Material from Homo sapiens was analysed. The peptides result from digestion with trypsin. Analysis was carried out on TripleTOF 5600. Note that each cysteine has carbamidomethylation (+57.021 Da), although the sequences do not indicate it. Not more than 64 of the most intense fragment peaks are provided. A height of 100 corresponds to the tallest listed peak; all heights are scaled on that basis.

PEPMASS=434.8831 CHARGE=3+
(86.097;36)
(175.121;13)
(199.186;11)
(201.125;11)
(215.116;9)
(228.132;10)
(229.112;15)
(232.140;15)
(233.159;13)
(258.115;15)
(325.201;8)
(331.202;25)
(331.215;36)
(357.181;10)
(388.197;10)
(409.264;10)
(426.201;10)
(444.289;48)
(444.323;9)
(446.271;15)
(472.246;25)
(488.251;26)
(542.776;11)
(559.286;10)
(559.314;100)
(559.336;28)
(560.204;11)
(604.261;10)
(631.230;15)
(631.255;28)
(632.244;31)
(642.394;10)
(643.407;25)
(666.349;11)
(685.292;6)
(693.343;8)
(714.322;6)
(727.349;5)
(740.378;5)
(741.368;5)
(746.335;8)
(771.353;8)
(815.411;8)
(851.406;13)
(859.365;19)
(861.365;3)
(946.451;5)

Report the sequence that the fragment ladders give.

The precursor appears at m/z 434.8831 with charge 3+; its neutral mass is 1301.627 Da.

y series read C-terminus first; origin at water plus a proton (19.018):
y1 175.121: +156.103 = R
y2 232.140: +57.019 = G
y3 331.215: +99.075 = V
y4 444.289: +113.074 = L/I
y5 559.314: +115.025 = D
MH+ exceeds the last y ion by 743.32, corresponding to a gap, left open

The b ions, taken from the N-terminus, build up from a proton (1.007):
b2 228.132: +227.125 = a gap consistent with A + R, or L/I + N, or Q + V
b3 357.181: +129.049 = E
b5 631.255: +274.074 = a gap consistent with C(+57.02) + N
b7 859.365: +228.110 = a gap consistent with D + L/I, or E + V, or M + P

b 631.255 plus y 559.314 differs from the neutral mass plus two protons by 113.07 = L/I

Result: (227.125 Da)E(274.074 Da)LDLVGR, incomplete where a mass is shown. Any L could be I.

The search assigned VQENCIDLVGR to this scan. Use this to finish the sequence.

Gap 227.125 -> VQ (227.127)
Gap 274.074 -> NC(cam) (274.074)
The peptide's calculated mass is 1301.640 Da.

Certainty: very high, 99%
Fragment matches: 559.314 is y5, 444.289 is y4, 86.097 is imm. L/I, 331.215 is y3, 631.255 is b5, 859.365 is b7, 232.140 is y2, 175.121 is y1, 228.132 is b2, 357.181 is b3, 215.116 is y2-NH3, 815.411 is y7-NH3